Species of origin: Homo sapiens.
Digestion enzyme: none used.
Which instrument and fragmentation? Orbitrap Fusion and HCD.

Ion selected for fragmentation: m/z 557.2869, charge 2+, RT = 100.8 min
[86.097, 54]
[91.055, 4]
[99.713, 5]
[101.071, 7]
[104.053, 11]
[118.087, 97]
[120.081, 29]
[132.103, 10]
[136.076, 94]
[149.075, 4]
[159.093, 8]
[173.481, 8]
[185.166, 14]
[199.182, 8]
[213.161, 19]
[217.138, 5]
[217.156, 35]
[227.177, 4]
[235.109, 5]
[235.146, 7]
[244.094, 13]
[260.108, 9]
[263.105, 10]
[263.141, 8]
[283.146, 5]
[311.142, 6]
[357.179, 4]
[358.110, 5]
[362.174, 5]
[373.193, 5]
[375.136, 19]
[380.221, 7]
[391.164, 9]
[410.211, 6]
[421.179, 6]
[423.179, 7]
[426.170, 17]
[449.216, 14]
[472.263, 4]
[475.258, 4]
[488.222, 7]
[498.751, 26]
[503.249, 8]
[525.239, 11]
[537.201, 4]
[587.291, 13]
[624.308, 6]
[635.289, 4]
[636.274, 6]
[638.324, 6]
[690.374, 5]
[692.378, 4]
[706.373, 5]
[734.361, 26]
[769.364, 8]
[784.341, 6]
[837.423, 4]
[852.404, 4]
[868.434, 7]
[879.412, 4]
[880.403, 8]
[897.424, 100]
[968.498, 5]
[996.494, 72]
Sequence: VLMQDFYVV, very high, 99%
Calculated mass: 1112.5576 Da
Explained intensity: 79%
Bonds covered: 6 of 8
Interpreted peaks:
897.42,b7
118.09,y1
136.08,imm(Y)
996.49,b8
86.10,imm(L/I)
217.16,y2
120.08,imm(F)
734.36,b6
213.16,b2
375.14,MQD internal
426.17,DFY internal
185.17,a2
587.29,b5
244.09,QD internal
525.24,DFYV internal
104.05,imm(M)
263.11,DF internal
260.11,MQ internal
391.16,QDF internal
880.40,b7-NH3
263.14,YV internal
235.15,YV-CO internal
488.22,LMQD internal
101.07,imm(Q)
380.22,y3
311.14,FY internal
410.21,FYV internal
624.31,y5-H2O
373.19,LMQ internal
283.15,FY-CO internal
968.50,a8
235.11,DF-CO internal
879.41,b7-H2O
472.26,b4